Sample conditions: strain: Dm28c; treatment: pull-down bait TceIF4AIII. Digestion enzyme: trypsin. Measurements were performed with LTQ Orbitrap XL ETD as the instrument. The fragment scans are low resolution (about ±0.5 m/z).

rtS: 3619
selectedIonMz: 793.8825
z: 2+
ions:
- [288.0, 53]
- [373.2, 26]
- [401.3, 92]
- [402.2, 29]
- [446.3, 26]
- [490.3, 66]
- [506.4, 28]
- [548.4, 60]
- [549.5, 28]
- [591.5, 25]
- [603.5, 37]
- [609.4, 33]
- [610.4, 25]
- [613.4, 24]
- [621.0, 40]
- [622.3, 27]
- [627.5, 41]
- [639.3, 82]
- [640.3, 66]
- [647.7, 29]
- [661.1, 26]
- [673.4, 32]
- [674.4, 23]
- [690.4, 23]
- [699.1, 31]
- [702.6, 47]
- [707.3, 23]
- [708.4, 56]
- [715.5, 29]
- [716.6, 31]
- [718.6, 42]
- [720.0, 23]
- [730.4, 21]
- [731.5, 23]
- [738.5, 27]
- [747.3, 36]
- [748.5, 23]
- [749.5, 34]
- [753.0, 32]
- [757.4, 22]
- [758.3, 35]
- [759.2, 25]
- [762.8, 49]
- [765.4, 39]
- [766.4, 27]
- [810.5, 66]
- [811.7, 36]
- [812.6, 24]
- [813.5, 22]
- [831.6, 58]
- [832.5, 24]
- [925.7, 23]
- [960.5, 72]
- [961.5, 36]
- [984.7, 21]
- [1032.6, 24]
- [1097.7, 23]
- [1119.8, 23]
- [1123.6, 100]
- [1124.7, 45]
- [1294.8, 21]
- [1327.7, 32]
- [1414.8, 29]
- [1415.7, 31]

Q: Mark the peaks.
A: y4 = 490.3 | y5 = 603.5 | y6 = 702.6 | y7 = 831.6 | y8 = 960.5 | y9 = 1123.6 | y11 = 1327.7 | y12 = 1414.8 | b6 = 627.5 | b9 = 984.7 | b10 = 1097.7 | b5-H2O = 446.3 | b6-H2O = 609.4 | b7-H2O = 738.5 | y7 M+1 = 832.5 | y8 M+1 = 961.5 | y9 M+1 = 1124.7 | y12 M+1 = 1415.7

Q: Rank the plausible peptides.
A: TASGFYEEVLDVEK, almost certain